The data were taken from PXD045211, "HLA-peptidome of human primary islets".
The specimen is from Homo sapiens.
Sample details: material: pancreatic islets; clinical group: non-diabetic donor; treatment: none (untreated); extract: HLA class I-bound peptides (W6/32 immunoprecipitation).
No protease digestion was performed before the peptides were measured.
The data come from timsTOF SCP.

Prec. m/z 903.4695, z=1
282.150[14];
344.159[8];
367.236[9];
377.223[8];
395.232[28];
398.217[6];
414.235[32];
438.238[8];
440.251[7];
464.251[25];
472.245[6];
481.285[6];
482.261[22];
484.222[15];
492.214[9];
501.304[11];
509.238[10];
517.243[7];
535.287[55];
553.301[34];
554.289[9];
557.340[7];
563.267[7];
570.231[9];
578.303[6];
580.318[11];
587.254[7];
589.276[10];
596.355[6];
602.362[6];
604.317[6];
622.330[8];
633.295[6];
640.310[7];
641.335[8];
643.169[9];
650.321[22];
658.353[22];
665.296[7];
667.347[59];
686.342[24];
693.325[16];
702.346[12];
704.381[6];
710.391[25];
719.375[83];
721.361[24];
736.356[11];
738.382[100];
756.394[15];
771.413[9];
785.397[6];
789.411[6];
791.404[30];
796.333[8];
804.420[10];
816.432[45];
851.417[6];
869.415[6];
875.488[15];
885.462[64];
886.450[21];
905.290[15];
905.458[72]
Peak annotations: 509.24 is y5+; 622.33 is y6+; 719.38 is y7+; 816.43 is y8+; 282.15 is b3+; 395.23 is b4+; 482.26 is b5+; 553.30 is b6+; 667.35 is b7+; 738.38 is b8+; 492.21 is y5-NH3+; 604.32 is y6-H2O+; 702.35 is y7-NH3+; 377.22 is b4-H2O+; 464.25 is b5-H2O+; 535.29 is b6-H2O+; 650.32 is b7-NH3+; 721.36 is b8-NH3+; 367.24 is a4+; 710.39 is a8+; 885.46 is precursor-H2O+; 344.16 is int. SANA; 554.29 is int. PLSANA; 580.32 is int. PPLSAN
Match: SPPLSANAF
Certainty: very strong, 99%
PTMs: none
Calculated monoisotopic mass: 902.4498 Da
Mass error: +13.8 ppm
Intensity explained: 58%
Protein: Nuclear receptor corepressor 2 (NCOR2, Q9Y618)
Protein positions: 2357-2365
Observed mass: 902.462 Da
Residues the ladder does not order: none